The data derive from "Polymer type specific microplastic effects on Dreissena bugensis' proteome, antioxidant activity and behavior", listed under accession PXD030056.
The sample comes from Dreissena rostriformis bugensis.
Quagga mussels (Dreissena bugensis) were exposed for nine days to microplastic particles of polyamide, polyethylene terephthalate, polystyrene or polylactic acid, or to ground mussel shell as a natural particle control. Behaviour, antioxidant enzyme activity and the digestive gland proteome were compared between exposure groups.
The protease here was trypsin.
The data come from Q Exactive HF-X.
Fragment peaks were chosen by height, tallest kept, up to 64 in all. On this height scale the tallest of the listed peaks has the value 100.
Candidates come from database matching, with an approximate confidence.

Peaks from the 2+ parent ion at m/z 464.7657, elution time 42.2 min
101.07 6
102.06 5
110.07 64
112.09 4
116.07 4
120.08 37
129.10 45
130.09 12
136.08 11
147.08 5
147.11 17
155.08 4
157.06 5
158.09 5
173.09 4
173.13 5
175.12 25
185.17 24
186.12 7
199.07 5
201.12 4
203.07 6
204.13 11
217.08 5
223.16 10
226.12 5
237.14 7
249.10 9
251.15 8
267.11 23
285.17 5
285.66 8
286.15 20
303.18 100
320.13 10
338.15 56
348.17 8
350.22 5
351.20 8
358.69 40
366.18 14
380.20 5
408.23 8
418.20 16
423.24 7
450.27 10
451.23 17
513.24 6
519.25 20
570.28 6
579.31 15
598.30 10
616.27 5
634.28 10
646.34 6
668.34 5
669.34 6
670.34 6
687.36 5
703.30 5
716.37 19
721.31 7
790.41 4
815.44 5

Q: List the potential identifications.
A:
1. IVHEVFGK, firm

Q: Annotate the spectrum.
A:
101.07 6 ?
102.06 5 E immonium
110.07 64 H immonium
112.09 4 ?
116.07 4 ?
120.08 37 F immonium
129.10 45 y1-H2O
130.09 12 y1-NH3
136.08 11 ?
147.08 5 ?
147.11 17 y1
155.08 4 ?
157.06 5 ?
158.09 5 ?
173.09 4 ?
173.13 5 ?
175.12 25 ?
185.17 24 a2
186.12 7 y2-H2O
199.07 5 ?
201.12 4 ?
203.07 6 ?
204.13 11 y2
217.08 5 ?
223.16 10 ?
226.12 5 ?
237.14 7 ?
249.10 9 ?
251.15 8 ?
267.11 23 ?
285.17 5 ?
285.66 8 ?
286.15 20 ?
303.18 100 ?
320.13 10 ?
338.15 56 ?
348.17 8 internal VHE-H2O
350.22 5 b3
351.20 8 y3
358.69 40 y6 2+
366.18 14 internal VHE
380.20 5 ?
408.23 8 ?
418.20 16 ?
423.24 7 ?
450.27 10 y4
451.23 17 ?
513.24 6 internal HEVF
519.25 20 ?
570.28 6 ?
579.31 15 y5
598.30 10 ?
616.27 5 ?
634.28 10 ?
646.34 6 ?
668.34 5 ?
669.34 6 ?
670.34 6 ?
687.36 5 ?
703.30 5 ?
716.37 19 y6
721.31 7 ?
790.41 4 ?
815.44 5 y7
Probably co-isolated: AEHIFASDTDQR, 3+, precursor 463.88. Ions: y1 at 175.12; y2 at 303.18; b3 at 338.15; y3 at 418.20; y4 at 519.25; b5 at 598.30; y5 at 634.28; b6 at 669.34; y6 at 721.31